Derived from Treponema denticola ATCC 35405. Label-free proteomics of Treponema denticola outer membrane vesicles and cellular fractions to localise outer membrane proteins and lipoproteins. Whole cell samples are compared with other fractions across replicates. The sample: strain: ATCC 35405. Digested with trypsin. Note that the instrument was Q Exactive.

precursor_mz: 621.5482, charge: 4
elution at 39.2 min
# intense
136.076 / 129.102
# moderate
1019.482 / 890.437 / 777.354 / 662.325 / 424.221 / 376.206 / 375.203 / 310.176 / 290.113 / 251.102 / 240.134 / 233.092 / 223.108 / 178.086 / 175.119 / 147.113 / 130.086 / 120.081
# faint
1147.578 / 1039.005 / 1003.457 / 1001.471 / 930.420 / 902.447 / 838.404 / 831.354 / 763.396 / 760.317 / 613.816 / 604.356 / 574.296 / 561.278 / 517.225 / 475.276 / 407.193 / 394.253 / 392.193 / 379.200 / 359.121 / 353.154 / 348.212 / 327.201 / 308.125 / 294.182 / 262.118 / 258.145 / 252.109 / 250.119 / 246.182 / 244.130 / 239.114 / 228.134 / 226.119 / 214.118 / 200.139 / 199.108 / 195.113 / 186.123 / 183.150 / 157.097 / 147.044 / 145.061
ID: YSGVGSEKDQDAVKELDTHNYK
Chance of being right: 0.99
Molecular formula: C106H163N29O40
Calculated mass: 2482.1612 Da
Precursor error: +1.0 ppm
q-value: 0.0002
Protein match: Integral membrane protein, YeeE/YedE family (TDE_0151, Q73RD8)
Protein positions: 217-238
Organism: Treponema denticola
Fragment matches: {"y1": 147.113, "y2": 310.176, "y3": 424.221, "y4": 561.278, "y5": 662.325, "y6": 777.354, "y7": 890.437, "y8": 1019.482, "y9": 1147.578, "y9++": 574.296, "y14++": 838.404, "y15++": 902.447, "y18++": 1039.005, "b2": 251.102, "b3": 308.125, "b4": 407.193, "y1-H2O": 129.102, "y1-NH3": 130.086, "y8-H2O": 1001.471, "b2-H2O": 233.092, "b3-H2O": 290.113, "a2": 223.108, "a4": 379.200, "int(SG)": 145.061, "int(GV)": 157.097, "int(GVG)": 214.118, "int(TH)": 239.114, "int(EK-H2O)": 240.134, "int(KD)": 244.130, "int(HN)": 252.109, "int(EK)": 258.145, "int(DQD)": 359.121, "Imm-Y": 136.076}